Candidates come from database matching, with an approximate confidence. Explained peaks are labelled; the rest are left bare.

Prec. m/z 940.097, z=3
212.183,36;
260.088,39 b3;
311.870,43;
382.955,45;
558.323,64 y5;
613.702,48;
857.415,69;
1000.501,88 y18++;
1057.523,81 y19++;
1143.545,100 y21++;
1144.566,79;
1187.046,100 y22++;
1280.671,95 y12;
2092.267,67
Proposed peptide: DGSWSGDNPDSPWHPESPQLANPLSK (90%)
Modified residues: none; Chemical formula: C123H176N34O43; Matched intensity: 59%; Backbone bonds with an ion: 7 of 25; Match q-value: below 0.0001; Protein: LBH domain containing 1 (Lbhd1, A0A087WPA0); Neutral mass: 2817.269 Da

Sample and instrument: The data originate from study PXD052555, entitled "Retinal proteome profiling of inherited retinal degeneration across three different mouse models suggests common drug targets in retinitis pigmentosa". Taxon: Mus musculus. Frozen retinas ground in liquid nitrogen, lysed in SDC buffer, reduced with TCEP, alkylated with chloroacetamide, digested with Lys-C and trypsin, desalted on C18; label-free DDA LC-MS/MS on Q Exactive, MaxQuant/MaxLFQ quantification. enzyme=trypsin. MS instrument: Q Exactive | fragmentation: HCD.